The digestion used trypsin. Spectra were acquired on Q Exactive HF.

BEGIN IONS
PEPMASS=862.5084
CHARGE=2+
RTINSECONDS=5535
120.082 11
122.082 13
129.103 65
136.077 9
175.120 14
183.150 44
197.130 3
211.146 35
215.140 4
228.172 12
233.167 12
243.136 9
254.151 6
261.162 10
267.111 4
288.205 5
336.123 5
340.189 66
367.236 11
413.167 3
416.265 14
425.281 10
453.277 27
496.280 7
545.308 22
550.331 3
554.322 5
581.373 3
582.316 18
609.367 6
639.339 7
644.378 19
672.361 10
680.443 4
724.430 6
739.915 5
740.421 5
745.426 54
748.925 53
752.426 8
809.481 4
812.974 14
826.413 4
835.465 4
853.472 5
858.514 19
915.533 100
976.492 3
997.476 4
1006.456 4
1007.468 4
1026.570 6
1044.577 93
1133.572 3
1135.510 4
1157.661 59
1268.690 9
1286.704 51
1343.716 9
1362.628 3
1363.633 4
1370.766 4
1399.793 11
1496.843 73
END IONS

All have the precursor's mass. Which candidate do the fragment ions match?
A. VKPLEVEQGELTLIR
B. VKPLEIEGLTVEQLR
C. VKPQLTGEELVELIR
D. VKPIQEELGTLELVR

Final answer: B, VKPLEIEGLTVEQLR. Number of matched b and y ions: 9 for A, 18 for B, 10 for C and 7 for D.

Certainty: 0.99
Fragment assignments: y1 (175.120), y2 (288.205), y3 (416.265), y4 (545.308), y5 (644.378), y6 (745.426), y7 (858.514), y8 (915.533), y9 (1044.577), y10 (1157.661), y11 (1286.704), y12 (1399.793), y13 (1496.843), y13 2+ (748.925), y14 2+ (812.974), b2 (228.172), b6 (680.443), b7 (809.481), y9-H2O (1026.570), y11-H2O (1268.690), y13-H2O 2+ (739.915), b2-NH3 (211.146), b5-NH3 (550.331), internal-LT-H2O (197.130), internal-LT (215.140), internal-LE (243.136), internal-PLE (340.189), internal-PLEI (453.277), internal-PLEIE (582.316), internal-PLEIEG (639.339), y13-H2O 2+ isotope (740.421)